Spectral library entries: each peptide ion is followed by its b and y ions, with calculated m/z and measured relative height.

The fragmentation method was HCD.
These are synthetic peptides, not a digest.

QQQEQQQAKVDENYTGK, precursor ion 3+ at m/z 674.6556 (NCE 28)
```
(147.113, 7) "y1"
(204.134, 23) "y2"
(257.124, 31) "b2"
(305.182, 16) "y3"
(385.183, 9) "b3"
(468.245, 6) "y4"
(514.226, 6) "b4"
(527.264, 37) "y9(2+)"
(562.783, 32) "y10(2+)"
(582.288, 12) "y5"
(626.812, 27) "y11(2+)"
(642.284, 3) "b5"
(690.841, 54) "y12(2+)"
(711.331, 18) "y6"
(754.871, 69) "y13(2+)"
(819.392, 100) "y14(2+)"
(826.358, 42) "y7"
(883.421, 96) "y15(2+)"
(925.426, 40) "y8"
(938.427, 5) "b16(2+)"
(947.451, 7) "y16(2+)"
(1053.521, 10) "y9"
(1124.558, 11) "y10"
(1252.617, 3) "y11"
```

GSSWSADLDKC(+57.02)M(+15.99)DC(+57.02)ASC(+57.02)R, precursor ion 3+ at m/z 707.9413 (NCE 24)
```
(145.061, 2) "b2"
(175.119, 2) "y1"
(232.093, 1) "b3"
(335.150, 1) "y2"
(418.172, 3) "b4"
(422.182, 3) "y3"
(493.219, 4) "y4"
(505.204, 3) "b5"
(538.175, 2) "y8(2+)"
(576.241, 2) "b6"
(602.222, 6) "y9(2+)"
(653.249, 7) "y5"
(659.736, 12) "y10(2+)"
(691.268, 1) "b7"
(716.278, 11) "y11(2+)"
(768.276, 4) "y6"
(773.791, 32) "y12(2+)"
(809.310, 42) "y13(2+)"
(850.821, 1) "b15(2+)"
(852.826, 100) "y14(2+)"
(915.312, 1) "y7"
(945.866, 15) "y15(2+)"
(989.382, 7) "y16(2+)"
(1075.342, 1) "y8"
```

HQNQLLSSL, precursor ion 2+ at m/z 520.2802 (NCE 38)
```
(110.071, 22) "imm H"
(132.102, 35) "y1"
(219.134, 50) "y2"
(254.617, 21) "b4(2+)"
(266.125, 35) "b2"
(306.166, 6) "y3"
(311.159, 4) "b5(2+)"
(380.168, 15) "b3"
(411.217, 2) "b7(2+)"
(419.250, 1) "y4"
(508.226, 100) "b4"
(621.310, 59) "b5"
(734.394, 11) "b6"
(821.426, 2) "b7"
(908.458, 1) "b8"
```